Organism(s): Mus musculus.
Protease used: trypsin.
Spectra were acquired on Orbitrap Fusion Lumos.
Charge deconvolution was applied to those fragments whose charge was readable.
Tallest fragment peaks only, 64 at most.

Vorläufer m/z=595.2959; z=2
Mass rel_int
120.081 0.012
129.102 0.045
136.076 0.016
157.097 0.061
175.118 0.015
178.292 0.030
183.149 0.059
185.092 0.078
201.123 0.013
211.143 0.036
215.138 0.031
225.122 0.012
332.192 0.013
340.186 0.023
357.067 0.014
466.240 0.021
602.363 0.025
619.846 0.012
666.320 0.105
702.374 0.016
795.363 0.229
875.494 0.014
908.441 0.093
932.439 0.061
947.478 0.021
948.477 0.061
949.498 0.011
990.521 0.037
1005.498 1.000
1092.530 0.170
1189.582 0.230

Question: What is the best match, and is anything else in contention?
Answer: PSPLEAEYQR (almost certain, 99%)

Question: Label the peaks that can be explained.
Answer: 136.076 -> immonium Y, 157.097 -> a(2), 175.118 -> y(1), 183.149 -> internal PL-CO, 185.092 -> b(2), 211.143 -> internal PL, 340.186 -> internal PLE, 466.240 -> y(3), 666.320 -> y(5), 795.363 -> y(6), 908.441 -> y(7), 1005.498 -> y(8), 1092.530 -> y(9), 1189.582 -> precursor

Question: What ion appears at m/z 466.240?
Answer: m/z 466.240, ion y(3), the last 3 residues (YQR), charge 1+.

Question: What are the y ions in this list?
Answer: y1, y3, y5, y6, y7, y8 and y9.